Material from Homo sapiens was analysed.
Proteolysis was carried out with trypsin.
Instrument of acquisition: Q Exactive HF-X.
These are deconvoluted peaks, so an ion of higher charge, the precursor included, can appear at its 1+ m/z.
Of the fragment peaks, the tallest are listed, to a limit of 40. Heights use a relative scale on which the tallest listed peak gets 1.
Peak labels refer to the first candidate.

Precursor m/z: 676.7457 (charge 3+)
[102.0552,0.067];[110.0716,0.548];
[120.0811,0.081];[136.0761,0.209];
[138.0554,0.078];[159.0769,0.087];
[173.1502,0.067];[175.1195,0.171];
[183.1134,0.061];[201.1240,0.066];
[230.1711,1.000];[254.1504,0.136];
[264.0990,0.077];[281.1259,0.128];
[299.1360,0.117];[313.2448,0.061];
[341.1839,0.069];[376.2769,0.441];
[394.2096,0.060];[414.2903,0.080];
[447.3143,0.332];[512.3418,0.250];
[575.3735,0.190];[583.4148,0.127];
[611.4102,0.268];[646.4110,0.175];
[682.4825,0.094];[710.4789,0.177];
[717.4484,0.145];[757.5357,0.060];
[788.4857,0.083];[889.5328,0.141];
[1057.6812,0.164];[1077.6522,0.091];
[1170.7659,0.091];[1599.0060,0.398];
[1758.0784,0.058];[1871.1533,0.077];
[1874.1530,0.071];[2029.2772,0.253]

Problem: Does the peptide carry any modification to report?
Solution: Affirmative: a TMT 6/10/11-plex tag on K8 and a TMT 6/10/11-plex tag on K17.

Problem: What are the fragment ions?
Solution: 376.28 is y1 +K[TMT6plex]; 447.31 is y2 +A; 575.37 is y3 +Q; 646.41 is y4 +A; 717.45 is y5 +A; 788.49 is y6 +A; 889.53 is y7 +T; 1599.01 is y12; 159.08 is b2 +GT; 254.15 is b3-H2O; 341.18 is b4-H2O; 512.34 is internal PGK[TMT6plex]; 611.41 is internal PGK[TMT6plex]V; 710.48 is internal PGK[TMT6plex]VV; 230.17 is whole tag

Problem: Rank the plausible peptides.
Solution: GTISAPGK[TMT6plex]VVTAAAQAK[TMT6plex] (secure)

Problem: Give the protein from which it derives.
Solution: Treacle protein (TCOF1, Q13428), residues 804 to 820.

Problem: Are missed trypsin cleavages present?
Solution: Yes; the enzyme missed 1, after K8.

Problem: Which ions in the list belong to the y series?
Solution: y1, y2, y3, y4, y5, y6, y7 and y12.

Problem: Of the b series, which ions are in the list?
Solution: b2.